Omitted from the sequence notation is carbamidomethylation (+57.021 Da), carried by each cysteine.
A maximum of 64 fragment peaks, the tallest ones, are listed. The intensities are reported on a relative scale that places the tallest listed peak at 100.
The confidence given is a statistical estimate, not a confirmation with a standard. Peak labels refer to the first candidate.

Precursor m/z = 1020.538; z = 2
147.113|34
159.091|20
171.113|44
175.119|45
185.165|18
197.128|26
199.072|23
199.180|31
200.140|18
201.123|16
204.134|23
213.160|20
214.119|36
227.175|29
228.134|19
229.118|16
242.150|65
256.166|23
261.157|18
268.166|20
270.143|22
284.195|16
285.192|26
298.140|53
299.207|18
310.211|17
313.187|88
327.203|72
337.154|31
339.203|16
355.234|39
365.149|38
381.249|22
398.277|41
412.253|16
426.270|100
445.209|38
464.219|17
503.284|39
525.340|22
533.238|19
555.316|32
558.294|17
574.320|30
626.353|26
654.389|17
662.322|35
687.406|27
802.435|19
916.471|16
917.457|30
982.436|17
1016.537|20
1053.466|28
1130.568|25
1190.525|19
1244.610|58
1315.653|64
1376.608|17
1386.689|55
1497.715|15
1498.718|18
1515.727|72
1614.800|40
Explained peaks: 147.113 y1+, 171.113 b2+, 185.165 int(LV-CO), 201.123 int(VE-CO), 213.160 int(LV), 214.119 int(NV), 229.118 int(VE), 242.150 b3+, 256.166 int(AAL), 284.195 int(ALV), 285.192 a4+, 313.187 b4+, 327.203 int(AAAL), 355.234 int(AALV), 398.277 a5+, 426.270 b5+, 503.284 y5+, 525.340 b6+, 574.320 y6+, 654.389 b7+, 687.406 y7+, 802.435 y8+, 917.457 y9+, 1016.537 y10+, 1130.568 y11+, 1244.610 y12+, 1315.653 y13+, 1386.689 y14+, 1497.715 y15-H2O+, 1498.718 y15-NH3+, 1515.727 y15+, 1614.800 y16+
Candidate peptides:
1) VAAALVEAANNVDDLAGALS(fo)K - 85%
Molecular formula: C87H146N24O32 | Share of listed intensity explained: 61% | Measured neutral mass: 2039.061 Da | Residues the ladder does not order: V1-A2, G17-S20

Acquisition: The sample material stems from Taeniopygia guttata. Recorded for this sample: run type: fraction series; extract: RIPA buffer protein extract, SDS-PAGE in-gel tryptic digest. enzyme=trypsin. Fragmentation was carried out by HCD, with Q Exactive as the instrument.